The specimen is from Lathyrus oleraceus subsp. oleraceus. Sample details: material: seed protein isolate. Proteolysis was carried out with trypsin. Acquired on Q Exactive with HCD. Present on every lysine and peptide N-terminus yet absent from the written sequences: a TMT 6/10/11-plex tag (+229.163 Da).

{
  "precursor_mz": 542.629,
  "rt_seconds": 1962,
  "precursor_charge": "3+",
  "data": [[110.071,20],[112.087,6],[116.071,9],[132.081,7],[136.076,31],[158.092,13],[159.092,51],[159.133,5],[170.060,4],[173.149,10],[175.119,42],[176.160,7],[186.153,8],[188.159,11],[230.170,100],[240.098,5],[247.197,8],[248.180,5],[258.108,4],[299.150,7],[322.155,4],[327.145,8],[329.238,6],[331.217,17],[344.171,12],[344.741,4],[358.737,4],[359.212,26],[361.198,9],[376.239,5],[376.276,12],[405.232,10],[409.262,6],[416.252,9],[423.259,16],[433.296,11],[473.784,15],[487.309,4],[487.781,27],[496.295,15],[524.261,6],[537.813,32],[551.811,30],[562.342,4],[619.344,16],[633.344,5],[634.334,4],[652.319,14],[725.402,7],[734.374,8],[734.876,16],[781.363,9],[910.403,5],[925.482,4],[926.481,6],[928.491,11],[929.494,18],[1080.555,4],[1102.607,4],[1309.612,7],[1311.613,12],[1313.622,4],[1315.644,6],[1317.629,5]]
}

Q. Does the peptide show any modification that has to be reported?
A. No, there is none to report.

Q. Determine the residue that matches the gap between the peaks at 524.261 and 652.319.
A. The residue matching the gap of 128.058 is glutamine (Q), residue mass 128.059.

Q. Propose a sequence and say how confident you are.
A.
1. EKEEQYWR, 99%

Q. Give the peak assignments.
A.
imm R-NH3: 112.087
imm Y: 136.076
y(1)-NH3: 158.092
imm W: 159.092
y(1): 175.119
whole tag: 230.170
int EQ-H2O: 240.098
int EQ: 258.108
a(1): 331.217
y(2)-NH3: 344.171
b(2)^2: 358.737
b(1): 359.212
y(2): 361.198
b(3)^2: 423.259
int KE: 487.309
b(4)^2: 487.781
y(3): 524.261
b(5)^2: 551.811
b(6)^2: 633.344
y(7)^2: 634.334
y(4): 652.319
y(5): 781.363
y(6): 910.403
b(5): 1102.607

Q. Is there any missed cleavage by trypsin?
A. 1 altogether: after K2.

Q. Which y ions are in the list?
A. y1, y2, y3, y4, y5, y6 and y7.

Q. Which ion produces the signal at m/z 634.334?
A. m/z 634.334 = y(7)^2; the last 7 residues (KEEQYWR), charge 2+.

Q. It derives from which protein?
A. Coiled-coil domain-containing protein (KIW84_050018, A0A9D5ABG0, Pisum sativum), residues 32 to 39.